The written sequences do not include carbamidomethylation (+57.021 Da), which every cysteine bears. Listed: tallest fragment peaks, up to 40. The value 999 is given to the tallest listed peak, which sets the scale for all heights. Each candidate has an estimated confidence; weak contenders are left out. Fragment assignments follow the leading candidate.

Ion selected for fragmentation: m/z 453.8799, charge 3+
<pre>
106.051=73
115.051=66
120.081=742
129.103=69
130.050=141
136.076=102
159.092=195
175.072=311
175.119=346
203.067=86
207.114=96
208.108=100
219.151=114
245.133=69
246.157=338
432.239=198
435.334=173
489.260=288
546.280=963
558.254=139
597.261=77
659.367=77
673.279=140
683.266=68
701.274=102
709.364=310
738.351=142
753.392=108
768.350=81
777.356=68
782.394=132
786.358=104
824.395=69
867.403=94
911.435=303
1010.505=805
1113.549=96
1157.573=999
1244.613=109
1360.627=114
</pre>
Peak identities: y1 +R at 175.119; y2 +A at 246.157; y3 +W at 432.239; y4 +G at 489.260; y4 2+ at 245.133; y5 +G at 546.280; y6 +L at 659.367; y8 +E(na)T at 911.435; y9 +V at 1010.505; y10 +F at 1157.573; y11 +S at 1244.613; b2 +DS at 203.067; b6 at 701.274; y3-NH3 2+ at 208.108; b6-H2O at 683.266; a2 at 175.072; a6 at 673.279; int GG at 115.051; imm F at 120.081; imm W at 159.092
Candidate: DSFVETLGGWAR and a sodium ion in place of a proton (+21.982 Da), position not fixed by the fragments, probability 90%
Protein match: Biotin carboxylase (SMACR_09567, A0A8S8ZG96)
Protein positions: 1887-1898
Neutral mass: 1358.618 Da

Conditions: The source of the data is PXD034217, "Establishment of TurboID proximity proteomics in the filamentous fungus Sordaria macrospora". Taxon: Sordaria macrospora. Experimental condition: material: mycelium; medium: Sordaria Westergaard's medium with 50 nM biotin and 40 mg/L arginine; time: 4 days growth; treatment: biotin boost 10 µM, 30 min; extract: biotin affinity purification (Strep-Tactin). For digestion, trypsin was used. Data acquired on Q Exactive HF. Processing: isotope clusters collapsed and converted to charge 1; other peaks left as measured.